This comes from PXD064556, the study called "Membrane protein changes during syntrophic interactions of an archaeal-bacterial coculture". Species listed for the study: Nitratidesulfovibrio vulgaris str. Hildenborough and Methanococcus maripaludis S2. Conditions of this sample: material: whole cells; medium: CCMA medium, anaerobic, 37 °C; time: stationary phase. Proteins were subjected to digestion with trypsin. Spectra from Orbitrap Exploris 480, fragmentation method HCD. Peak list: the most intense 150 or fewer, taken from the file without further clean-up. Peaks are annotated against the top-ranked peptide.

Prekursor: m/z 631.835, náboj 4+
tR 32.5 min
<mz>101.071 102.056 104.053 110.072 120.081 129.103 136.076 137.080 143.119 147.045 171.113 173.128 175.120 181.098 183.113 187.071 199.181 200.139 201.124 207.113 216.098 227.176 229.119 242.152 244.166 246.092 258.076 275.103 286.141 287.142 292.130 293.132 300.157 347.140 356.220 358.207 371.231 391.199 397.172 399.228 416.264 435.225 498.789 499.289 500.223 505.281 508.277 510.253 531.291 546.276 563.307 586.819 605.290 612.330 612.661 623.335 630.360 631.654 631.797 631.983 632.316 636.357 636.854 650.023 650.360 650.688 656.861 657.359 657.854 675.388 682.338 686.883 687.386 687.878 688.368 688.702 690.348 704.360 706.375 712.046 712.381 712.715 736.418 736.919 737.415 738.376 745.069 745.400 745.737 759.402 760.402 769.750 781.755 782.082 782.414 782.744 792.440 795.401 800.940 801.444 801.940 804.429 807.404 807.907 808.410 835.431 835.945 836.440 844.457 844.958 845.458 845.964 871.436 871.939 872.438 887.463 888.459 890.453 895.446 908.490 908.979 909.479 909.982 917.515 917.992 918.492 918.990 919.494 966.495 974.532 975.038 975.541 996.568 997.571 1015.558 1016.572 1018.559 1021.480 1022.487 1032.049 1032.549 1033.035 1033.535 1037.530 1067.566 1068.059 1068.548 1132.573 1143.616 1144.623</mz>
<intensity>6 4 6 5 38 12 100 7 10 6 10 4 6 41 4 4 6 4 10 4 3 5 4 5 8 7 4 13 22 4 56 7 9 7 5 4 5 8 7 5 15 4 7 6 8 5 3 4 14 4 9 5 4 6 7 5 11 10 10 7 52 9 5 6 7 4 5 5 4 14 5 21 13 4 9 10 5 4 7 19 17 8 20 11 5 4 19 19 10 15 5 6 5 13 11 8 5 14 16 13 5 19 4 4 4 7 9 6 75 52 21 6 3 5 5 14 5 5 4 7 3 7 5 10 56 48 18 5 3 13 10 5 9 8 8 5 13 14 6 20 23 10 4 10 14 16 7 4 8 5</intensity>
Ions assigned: y1 +R at 175.120, y3 +IQ at 416.264, y4 +D at 531.291, y6 +EV at 759.402, y7 +Q at 887.463, y8 +K at 1015.558, y9 +Q at 1143.616, y10++ +K at 636.357, y11++ +T at 686.883, y12++ +V at 736.418, y13++ +E at 800.940, y14++ +S at 844.457, y14+++ at 563.307, y15++ +F at 917.992, y15+++ at 612.330, y16++ +L at 974.532, y16+++ at 650.023, y17++ +D at 1032.049, y17+++ at 688.368, y18++ +A at 1067.566, y18+++ at 712.046, y19+++ +V at 745.069, b2 +YQ at 292.130, b3 +V at 391.199, b6 +ADL at 690.348, y7-H2O++ at 435.225, y14-NH3++ at 835.945, y15-H2O++ at 908.979, y15-NH3++ at 909.479, b2-NH3 at 275.103, internal VA-CO at 143.119, internal VA at 171.113, internal VT-CO at 173.128, internal VT-H2O at 183.113, internal AD at 187.071, internal VT at 201.124, internal DL at 229.119, internal VAD at 286.141, internal ADL at 300.157, internal TKQ at 358.207, internal VADL at 399.228, imm. Q at 101.071, imm. E at 102.056, imm. F at 120.081, imm. Y at 136.076, imm. Y isotope at 137.080, internal VAD isotope at 287.142, b2 isotope at 293.132, y15+++ isotope at 612.661, y10++ isotope at 636.854, y16+++ isotope at 650.360, y11++ isotope at 687.386, y17+++ isotope at 688.702, y18+++ isotope at 712.381, y18+++ 2nd isotope at 712.715, y12++ isotope at 736.919, y12++ 2nd isotope at 737.415, y19+++ isotope at 745.400, y19+++ 2nd isotope at 745.737, y6 isotope at 760.402, y13++ isotope at 801.444, y13++ 2nd isotope at 801.940, y14-NH3++ isotope at 836.440, y14++ isotope at 844.958, y14++ 2nd isotope at 845.458, y14++ 3rd isotope at 845.964, y7 isotope at 888.459, y15-NH3++ isotope at 909.982, y15++ isotope at 918.492, y15++ 2nd isotope at 918.990, y15++ 3rd isotope at 919.494, y16++ isotope at 975.038, y16++ 2nd isotope at 975.541, y17++ isotope at 1032.549, y18++ isotope at 1068.059, y9 isotope at 1144.623
Candidate: YQVADLFSEVTKQKQEVDIQR, 99%
Calculated monoisotopic mass: 2523.2969 Da | Matched intensity: 66% | Protein match: Iron-sulfur cluster-binding protein (DVU_3033, Q726S3) | Precursor neutral mass: 2523.311 Da | Order not shown by the fragments: Y1-Q2, E16-V17, I19-Q20
Another precursor seems to contribute: LQWMVDVESR [z=2] - b2 at 242.152, y5 at 605.290, y6 at 704.360, b7 at 872.438, y8 at 1021.480